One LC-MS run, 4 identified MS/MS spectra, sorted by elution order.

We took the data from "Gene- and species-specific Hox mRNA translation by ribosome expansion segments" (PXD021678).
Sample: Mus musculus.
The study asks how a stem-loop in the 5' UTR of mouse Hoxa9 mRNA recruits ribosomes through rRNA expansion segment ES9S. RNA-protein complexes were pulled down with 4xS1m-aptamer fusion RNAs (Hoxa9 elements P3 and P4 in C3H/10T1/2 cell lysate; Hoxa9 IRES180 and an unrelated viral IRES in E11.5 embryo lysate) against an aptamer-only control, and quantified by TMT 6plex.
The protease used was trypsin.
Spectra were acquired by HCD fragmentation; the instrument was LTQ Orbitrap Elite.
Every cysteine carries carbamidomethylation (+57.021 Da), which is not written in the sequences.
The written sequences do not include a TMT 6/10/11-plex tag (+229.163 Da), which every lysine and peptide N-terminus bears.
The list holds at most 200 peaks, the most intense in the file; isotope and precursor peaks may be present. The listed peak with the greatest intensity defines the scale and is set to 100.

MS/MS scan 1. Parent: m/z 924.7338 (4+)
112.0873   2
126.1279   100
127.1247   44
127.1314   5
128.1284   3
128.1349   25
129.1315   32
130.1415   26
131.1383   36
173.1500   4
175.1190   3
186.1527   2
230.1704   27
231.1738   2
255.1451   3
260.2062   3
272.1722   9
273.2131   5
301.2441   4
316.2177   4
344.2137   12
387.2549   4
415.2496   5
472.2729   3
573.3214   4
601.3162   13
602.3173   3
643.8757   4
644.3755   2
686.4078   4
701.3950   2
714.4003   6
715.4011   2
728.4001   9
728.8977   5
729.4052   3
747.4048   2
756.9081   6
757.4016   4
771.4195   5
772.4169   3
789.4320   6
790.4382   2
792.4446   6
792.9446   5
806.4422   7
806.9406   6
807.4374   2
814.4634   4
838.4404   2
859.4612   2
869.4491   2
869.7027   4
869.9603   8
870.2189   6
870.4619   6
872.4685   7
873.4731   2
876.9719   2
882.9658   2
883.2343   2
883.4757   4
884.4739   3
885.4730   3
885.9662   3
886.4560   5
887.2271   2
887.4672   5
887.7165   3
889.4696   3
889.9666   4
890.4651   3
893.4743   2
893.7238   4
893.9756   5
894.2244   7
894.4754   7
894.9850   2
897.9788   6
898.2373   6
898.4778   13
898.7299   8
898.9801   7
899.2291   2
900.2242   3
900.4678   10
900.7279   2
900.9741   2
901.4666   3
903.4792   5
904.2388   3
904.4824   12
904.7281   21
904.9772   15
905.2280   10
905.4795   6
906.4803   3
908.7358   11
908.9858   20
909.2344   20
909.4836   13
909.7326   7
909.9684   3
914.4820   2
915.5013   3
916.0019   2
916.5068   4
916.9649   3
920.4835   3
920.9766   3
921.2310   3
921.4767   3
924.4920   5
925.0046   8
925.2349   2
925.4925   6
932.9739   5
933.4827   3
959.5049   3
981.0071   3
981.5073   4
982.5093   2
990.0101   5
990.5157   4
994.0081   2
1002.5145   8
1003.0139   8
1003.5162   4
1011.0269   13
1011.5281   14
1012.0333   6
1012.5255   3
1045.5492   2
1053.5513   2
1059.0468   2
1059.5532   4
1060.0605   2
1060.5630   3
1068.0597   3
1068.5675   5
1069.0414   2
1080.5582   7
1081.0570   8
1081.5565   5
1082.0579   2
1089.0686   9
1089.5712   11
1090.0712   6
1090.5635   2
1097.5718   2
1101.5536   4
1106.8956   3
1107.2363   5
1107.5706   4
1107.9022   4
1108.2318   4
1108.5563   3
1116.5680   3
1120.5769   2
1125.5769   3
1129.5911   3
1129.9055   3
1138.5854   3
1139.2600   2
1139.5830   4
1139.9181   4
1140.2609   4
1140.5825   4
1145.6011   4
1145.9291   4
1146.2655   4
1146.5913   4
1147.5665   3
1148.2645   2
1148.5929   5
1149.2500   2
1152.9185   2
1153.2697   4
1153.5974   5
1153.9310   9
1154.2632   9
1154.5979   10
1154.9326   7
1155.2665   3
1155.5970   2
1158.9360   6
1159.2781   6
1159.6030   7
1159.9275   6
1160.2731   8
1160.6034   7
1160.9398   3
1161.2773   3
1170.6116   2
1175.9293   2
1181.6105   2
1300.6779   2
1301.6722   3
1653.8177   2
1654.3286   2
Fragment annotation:
112.09 → immonium R-NH3
126.13 → reporter
127.12 → reporter
127.13 → reporter
128.13 → reporter
128.13 → reporter
129.13 → reporter
130.14 → reporter
131.14 → reporter
175.12 → y1
230.17 → tag ion
231.17 → tag ion isotope
255.15 → y2-NH3
272.17 → y2
316.22 → a1
344.21 → b1
387.25 → a2
415.25 → b2
472.27 → b3
573.32 → a4
601.32 → b4
602.32 → b4 isotope
686.41 → a5
714.40 → b5
715.40 → b5 isotope
771.42 → b6
772.42 → b6 isotope
789.43 → y6
790.44 → y6 isotope
838.44 → b12++
872.47 → a7
873.47 → a7 isotope
885.47 → y7-H2O
886.46 → y7-NH3
887.47 → y7-NH3 isotope
889.47 → y15-NH3++
889.97 → y15-NH3++ isotope
890.47 → y15-NH3++ 2nd isotope
897.98 → y15++
900.47 → b7
901.47 → b7 isotope
903.48 → y7
908.74 → p-CH4SO++++
908.99 → p-CH4SO++++ isotope
909.23 → p-CH4SO++++ 2nd isotope
909.48 → p-CH4SO++++ 3rd isotope
920.48 → p-NH3++++
1002.51 → y17-NH3++
1003.01 → y17-NH3++ isotope
1003.52 → y17-NH3++ 2nd isotope
1011.03 → y17++
1011.53 → y17++ isotope
1012.03 → y17++ 2nd isotope
1080.56 → y19-NH3++
1081.06 → y19-NH3++ isotope
1081.56 → y19-NH3++ 2nd isotope
1082.06 → y19-NH3++ 3rd isotope
1089.07 → y19++
1089.57 → y19++ isotope
1090.07 → y19++ 2nd isotope
1090.56 → y19++ 3rd isotope
ID: NAGEIGEM[+15.9949]KDGVPEGTQLQAHRNPTYRPR, probability 99%
Precursor error: +1.5 ppm

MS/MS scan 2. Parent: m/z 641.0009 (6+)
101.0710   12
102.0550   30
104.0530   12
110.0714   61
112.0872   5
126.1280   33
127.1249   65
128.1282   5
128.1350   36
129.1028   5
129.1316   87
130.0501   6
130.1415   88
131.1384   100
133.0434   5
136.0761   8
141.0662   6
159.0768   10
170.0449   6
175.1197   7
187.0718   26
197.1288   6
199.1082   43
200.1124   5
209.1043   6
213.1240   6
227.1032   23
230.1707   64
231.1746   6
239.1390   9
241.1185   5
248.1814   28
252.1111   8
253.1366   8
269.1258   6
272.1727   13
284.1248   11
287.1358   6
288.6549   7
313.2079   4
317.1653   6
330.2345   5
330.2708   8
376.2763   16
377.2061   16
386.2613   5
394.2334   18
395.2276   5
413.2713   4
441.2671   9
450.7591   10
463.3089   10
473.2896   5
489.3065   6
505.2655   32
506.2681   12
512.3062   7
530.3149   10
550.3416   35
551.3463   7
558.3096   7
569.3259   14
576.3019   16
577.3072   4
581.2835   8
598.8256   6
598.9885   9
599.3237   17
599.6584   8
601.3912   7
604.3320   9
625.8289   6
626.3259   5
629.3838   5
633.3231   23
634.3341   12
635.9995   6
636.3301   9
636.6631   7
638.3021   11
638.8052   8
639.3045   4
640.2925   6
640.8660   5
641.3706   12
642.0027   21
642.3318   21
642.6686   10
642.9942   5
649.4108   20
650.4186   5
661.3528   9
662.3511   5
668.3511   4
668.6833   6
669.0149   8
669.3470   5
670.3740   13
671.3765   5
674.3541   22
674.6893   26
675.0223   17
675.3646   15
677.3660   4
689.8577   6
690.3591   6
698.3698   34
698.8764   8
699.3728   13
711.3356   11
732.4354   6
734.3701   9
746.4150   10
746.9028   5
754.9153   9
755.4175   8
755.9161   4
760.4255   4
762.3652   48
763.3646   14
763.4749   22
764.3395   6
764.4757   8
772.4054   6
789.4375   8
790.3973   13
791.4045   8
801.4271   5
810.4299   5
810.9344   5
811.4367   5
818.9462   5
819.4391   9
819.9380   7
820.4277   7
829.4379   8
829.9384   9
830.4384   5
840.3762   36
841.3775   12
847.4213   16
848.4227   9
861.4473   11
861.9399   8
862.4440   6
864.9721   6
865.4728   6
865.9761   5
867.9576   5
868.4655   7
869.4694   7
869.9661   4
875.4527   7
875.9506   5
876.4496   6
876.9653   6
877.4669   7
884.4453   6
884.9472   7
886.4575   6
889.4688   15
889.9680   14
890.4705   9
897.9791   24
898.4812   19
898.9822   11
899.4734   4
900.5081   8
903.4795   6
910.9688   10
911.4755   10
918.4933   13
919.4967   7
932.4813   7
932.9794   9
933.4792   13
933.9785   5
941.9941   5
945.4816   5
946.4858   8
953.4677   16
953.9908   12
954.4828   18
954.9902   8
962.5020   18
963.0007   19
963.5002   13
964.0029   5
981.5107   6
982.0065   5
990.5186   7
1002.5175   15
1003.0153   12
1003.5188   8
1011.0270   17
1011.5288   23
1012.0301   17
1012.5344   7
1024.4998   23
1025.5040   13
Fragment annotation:
101.07 → immonium Q
102.06 → immonium E
104.05 → immonium M
110.07 → immonium H
112.09 → immonium R-NH3
126.13 → reporter
127.12 → reporter
128.13 → reporter
128.14 → reporter
129.13 → reporter
130.14 → reporter
131.14 → reporter
136.08 → immonium Y
175.12 → y1
230.17 → tag ion
231.17 → tag ion isotope
269.13 → internal GTQ-H2O
272.17 → y2
284.12 → internal PEG
287.14 → internal GTQ
377.21 → b1
441.27 → b2-CH4SO
505.27 → b2
506.27 → b2 isotope
512.31 → b3-CH4SO
530.31 → internal KDG
569.33 → b4-CH4SO
576.30 → b3
577.31 → b3 isotope
598.83 → y9++
598.99 → y15+++
599.32 → y15+++ isotope
599.66 → y15+++ 2nd isotope
604.33 → internal MKD
625.83 → y10-NH3++
626.33 → y10-NH3++ isotope
629.38 → internal KDGV
633.32 → b4
661.35 → internal MKDG
662.35 → internal MKDG isotope
674.35 → y17+++
674.69 → y17+++ isotope
675.02 → y17+++ 2nd isotope
689.86 → y11-NH3++
690.36 → y11-NH3++ isotope
698.37 → y11++
698.88 → y11++ isotope
699.37 → y11++ 2nd isotope
734.37 → a5
754.92 → y12++
755.42 → y12++ isotope
755.92 → y12++ 2nd isotope
762.37 → b5
763.36 → b5 isotope
772.41 → y6-NH3
789.44 → y6
810.43 → y13-NH3++
810.93 → y13-NH3++ isotope
811.44 → y13-NH3++ 2nd isotope
818.95 → y13++
875.45 → b6
876.45 → b6 isotope
886.46 → y7-NH3
889.47 → y15-NH3++
889.97 → y15-NH3++ isotope
890.47 → y15-NH3++ 2nd isotope
897.98 → y15++
898.48 → y15++ isotope
898.98 → y15++ 2nd isotope
903.48 → y7
910.97 → b13++
911.48 → b13++ isotope
932.48 → b7
953.99 → y16-NH3++
962.50 → y16++
963.00 → y16++ isotope
963.50 → y16++ 2nd isotope
964.00 → y16++ 3rd isotope
1002.52 → y17-NH3++
1003.02 → y17-NH3++ isotope
1003.52 → y17-NH3++ 2nd isotope
1011.03 → y17++
1011.53 → y17++ isotope
1012.03 → y17++ 2nd isotope
1012.53 → y17++ 3rd isotope
ID: M[+15.9949]QAGEIGEMKDGVPEGTQLQAHRNPTYRPR, probability 99%
Precursor error: +1.4 ppm; Source protein: Y-box-binding protein 3 (Ybx3, Q9JKB3)

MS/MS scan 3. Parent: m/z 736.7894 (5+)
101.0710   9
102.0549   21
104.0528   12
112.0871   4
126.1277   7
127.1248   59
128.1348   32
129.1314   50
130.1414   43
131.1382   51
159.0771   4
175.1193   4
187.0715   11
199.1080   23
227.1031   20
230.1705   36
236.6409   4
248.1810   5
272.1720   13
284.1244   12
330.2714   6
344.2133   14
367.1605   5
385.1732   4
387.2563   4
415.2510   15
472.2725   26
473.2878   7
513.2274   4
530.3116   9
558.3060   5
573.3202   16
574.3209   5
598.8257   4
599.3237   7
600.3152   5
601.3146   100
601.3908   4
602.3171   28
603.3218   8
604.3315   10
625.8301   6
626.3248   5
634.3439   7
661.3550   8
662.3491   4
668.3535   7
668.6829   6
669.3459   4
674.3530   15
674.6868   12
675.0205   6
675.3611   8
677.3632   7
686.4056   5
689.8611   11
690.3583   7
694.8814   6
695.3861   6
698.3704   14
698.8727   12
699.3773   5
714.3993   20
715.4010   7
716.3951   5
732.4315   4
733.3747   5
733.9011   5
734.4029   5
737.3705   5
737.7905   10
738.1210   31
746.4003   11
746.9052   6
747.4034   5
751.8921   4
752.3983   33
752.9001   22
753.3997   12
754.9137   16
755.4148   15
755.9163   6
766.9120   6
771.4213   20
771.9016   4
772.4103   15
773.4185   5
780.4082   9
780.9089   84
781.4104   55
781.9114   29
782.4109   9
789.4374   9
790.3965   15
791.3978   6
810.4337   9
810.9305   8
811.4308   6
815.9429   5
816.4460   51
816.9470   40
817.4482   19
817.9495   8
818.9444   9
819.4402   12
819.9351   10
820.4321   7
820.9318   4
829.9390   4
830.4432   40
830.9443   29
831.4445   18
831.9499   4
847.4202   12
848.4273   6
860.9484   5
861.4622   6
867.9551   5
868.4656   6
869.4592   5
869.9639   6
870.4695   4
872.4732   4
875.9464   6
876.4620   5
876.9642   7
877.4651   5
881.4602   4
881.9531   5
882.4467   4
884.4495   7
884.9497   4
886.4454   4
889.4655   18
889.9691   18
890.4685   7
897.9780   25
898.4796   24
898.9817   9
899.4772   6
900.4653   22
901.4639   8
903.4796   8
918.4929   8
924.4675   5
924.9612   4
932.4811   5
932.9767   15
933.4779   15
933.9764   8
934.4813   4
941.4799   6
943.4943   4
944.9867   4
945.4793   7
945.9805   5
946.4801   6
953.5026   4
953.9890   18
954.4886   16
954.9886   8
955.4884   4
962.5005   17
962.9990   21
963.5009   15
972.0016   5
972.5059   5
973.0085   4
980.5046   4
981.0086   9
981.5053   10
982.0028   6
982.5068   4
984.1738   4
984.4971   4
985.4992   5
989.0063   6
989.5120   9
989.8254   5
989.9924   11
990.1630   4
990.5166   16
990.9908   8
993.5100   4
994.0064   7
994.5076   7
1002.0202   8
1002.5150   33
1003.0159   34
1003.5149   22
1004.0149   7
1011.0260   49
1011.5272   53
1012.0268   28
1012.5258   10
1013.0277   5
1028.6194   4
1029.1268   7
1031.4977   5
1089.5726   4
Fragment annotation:
101.07 → immonium Q
102.05 → immonium E
104.05 → immonium M
112.09 → immonium R-NH3
126.13 → reporter
127.12 → reporter
128.13 → reporter
129.13 → reporter
130.14 → reporter
131.14 → reporter
159.08 → internal GT
175.12 → y1
187.07 → internal GE
199.11 → internal PT
227.10 → internal PE
230.17 → tag ion
272.17 → y2
284.12 → internal PEG
344.21 → b1
385.17 → internal PEGT
387.26 → a2
415.25 → b2
472.27 → b3
513.23 → internal PEGTQ
530.31 → internal KDG
573.32 → a4
574.32 → a4 isotope
598.83 → y9++
601.31 → b4
602.32 → b4 isotope
603.32 → b4 2nd isotope
604.33 → internal MKD
625.83 → y10-NH3++
634.34 → y10++
661.36 → internal MKDG
674.35 → y17+++
674.69 → y17+++ isotope
675.02 → y17+++ 2nd isotope
675.36 → y17+++ 3rd isotope
686.41 → a5
689.86 → y11-NH3++
690.36 → y11-NH3++ isotope
694.88 → b9++
695.39 → b9++ isotope
698.37 → y11++
698.87 → y11++ isotope
699.38 → y11++ 2nd isotope
714.40 → b5
715.40 → b5 isotope
733.37 → internal EMKD
746.40 → y12-NH3++
746.91 → y12-NH3++ isotope
747.40 → y12-NH3++ 2nd isotope
752.40 → b10++
752.90 → b10++ isotope
753.40 → b10++ 2nd isotope
754.91 → y12++
755.41 → y12++ isotope
755.92 → y12++ 2nd isotope
771.42 → b6
771.90 → b11-H2O++
772.41 → y6-NH3
773.42 → y6-NH3 isotope
780.91 → b11++
781.41 → b11++ isotope
781.91 → b11++ 2nd isotope
782.41 → b11++ 3rd isotope
789.44 → y6
810.43 → y13-NH3++
810.93 → y13-NH3++ isotope
811.43 → y13-NH3++ 2nd isotope
818.94 → y13++
819.44 → y13++ isotope
819.94 → y13++ 2nd isotope
820.43 → y13++ 3rd isotope
830.44 → b12++
830.94 → b12++ isotope
831.44 → b12++ 2nd isotope
831.95 → b12++ 3rd isotope
860.95 → y14-NH3++
869.96 → b13-H2O++
870.47 → b13-H2O++ isotope
872.47 → a7
886.45 → y7-NH3
889.47 → y15-NH3++
889.97 → y15-NH3++ isotope
890.47 → y15-NH3++ 2nd isotope
897.98 → y15++
898.48 → y15++ isotope
898.98 → y15++ 2nd isotope
899.48 → y15++ 3rd isotope
900.47 → b7
901.46 → b7 isotope
903.48 → y7
943.49 → b14++
953.50 → y16-H2O++
953.99 → y16-NH3++
954.49 → y16-NH3++ isotope
954.99 → y16-NH3++ 2nd isotope
955.49 → y16-NH3++ 3rd isotope
962.50 → y16++
963.00 → y16++ isotope
963.50 → y16++ 2nd isotope
972.00 → b15++
972.51 → b15++ isotope
973.01 → b15++ 2nd isotope
989.51 → y24+++
1002.02 → y17-H2O++
1002.52 → y17-NH3++
1003.02 → y17-NH3++ isotope
1003.51 → a8
1011.03 → y17++
1011.53 → y17++ isotope
1012.03 → y17++ 2nd isotope
1012.53 → y17++ 3rd isotope
1031.50 → b8
ID: NAGEIGEMKDGVPEGTQLQAHRNPTYRPR, probability 99%
Precursor error: +1.4 ppm

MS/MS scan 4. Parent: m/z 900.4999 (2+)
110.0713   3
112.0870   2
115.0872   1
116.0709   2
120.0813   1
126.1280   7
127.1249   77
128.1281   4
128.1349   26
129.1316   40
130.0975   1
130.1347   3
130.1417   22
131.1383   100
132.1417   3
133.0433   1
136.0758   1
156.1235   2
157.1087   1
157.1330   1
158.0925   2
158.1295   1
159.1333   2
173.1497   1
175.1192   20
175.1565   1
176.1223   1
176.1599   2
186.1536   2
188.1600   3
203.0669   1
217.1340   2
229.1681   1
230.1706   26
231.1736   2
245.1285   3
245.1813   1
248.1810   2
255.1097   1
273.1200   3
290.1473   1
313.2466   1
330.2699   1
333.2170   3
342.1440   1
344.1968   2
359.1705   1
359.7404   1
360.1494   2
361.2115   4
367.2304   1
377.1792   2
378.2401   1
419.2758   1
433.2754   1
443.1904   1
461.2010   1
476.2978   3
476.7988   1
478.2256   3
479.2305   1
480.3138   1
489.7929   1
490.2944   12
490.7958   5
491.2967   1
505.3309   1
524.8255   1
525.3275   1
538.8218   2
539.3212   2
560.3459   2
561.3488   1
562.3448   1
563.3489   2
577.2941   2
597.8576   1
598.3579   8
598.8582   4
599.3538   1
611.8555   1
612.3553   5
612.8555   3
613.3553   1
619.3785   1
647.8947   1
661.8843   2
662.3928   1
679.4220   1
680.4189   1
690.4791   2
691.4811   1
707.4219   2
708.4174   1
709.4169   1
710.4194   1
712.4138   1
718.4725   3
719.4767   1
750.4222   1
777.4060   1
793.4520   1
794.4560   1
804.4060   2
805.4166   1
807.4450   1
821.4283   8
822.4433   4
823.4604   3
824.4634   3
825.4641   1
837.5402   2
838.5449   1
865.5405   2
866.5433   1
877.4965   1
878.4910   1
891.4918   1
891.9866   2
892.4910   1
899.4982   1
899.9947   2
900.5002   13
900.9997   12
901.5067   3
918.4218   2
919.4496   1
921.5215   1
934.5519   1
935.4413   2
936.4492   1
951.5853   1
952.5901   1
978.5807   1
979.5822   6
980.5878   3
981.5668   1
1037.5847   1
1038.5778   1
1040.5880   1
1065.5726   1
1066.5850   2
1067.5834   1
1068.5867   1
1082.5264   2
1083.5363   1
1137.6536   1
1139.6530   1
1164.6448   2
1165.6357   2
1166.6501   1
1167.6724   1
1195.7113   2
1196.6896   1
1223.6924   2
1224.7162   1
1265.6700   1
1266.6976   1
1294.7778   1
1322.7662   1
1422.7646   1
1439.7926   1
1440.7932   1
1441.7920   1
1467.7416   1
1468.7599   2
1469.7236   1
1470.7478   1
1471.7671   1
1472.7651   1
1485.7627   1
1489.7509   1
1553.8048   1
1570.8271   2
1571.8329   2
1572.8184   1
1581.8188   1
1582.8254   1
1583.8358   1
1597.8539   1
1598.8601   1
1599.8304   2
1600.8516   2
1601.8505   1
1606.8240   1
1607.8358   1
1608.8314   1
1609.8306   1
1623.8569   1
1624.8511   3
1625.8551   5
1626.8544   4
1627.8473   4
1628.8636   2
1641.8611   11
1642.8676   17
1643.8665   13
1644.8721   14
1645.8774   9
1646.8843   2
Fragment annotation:
112.09 → immonium R-NH3
120.08 → immonium F
126.13 → reporter
127.12 → reporter
128.13 → reporter
128.13 → reporter
129.13 → reporter
130.13 → reporter
130.14 → reporter
131.14 → reporter
132.14 → reporter isotope
157.11 → y1-H2O
158.09 → y1-NH3
175.12 → y1
176.12 → y1 isotope
230.17 → tag ion
231.17 → tag ion isotope
273.12 → y2-NH3
290.15 → y2
333.22 → a1
344.20 → internal PFV
359.17 → y3-H2O
360.15 → y3-NH3
361.21 → b1
377.18 → y3
461.20 → y4-NH3
478.23 → y4
479.23 → y4 isotope
538.82 → b5++
539.32 → b5++ isotope
577.29 → y5
612.36 → b6++
612.86 → b6++ isotope
613.36 → b6++ 2nd isotope
619.38 → internal KFN
661.88 → b7++
690.48 → a2
691.48 → a2 isotope
712.41 → b8++
718.47 → b2
719.48 → b2 isotope
821.43 → y7
837.54 → a3
838.54 → a3 isotope
865.54 → b3
866.54 → b3 isotope
891.49 → p-H2O++
891.99 → p-NH3++
892.49 → p-NH3++ isotope
900.50 → p++
901.00 → p++ isotope
901.51 → p++ 2nd isotope
918.42 → y8-NH3
951.59 → a4
952.59 → a4 isotope
979.58 → b4
980.59 → b4 isotope
1082.53 → y9
1083.54 → y9 isotope
1195.71 → a6
1223.69 → b6
1294.78 → a7
1322.77 → b7
1422.76 → y10-NH3
1439.79 → y10
1440.79 → y10 isotope
1441.79 → y10 2nd isotope
ID: MKFNPFVTSDR, probability 99%
Precursor error: +2.6 ppm; Source protein: Large ribosomal subunit protein uL24 (Rpl26, P61255)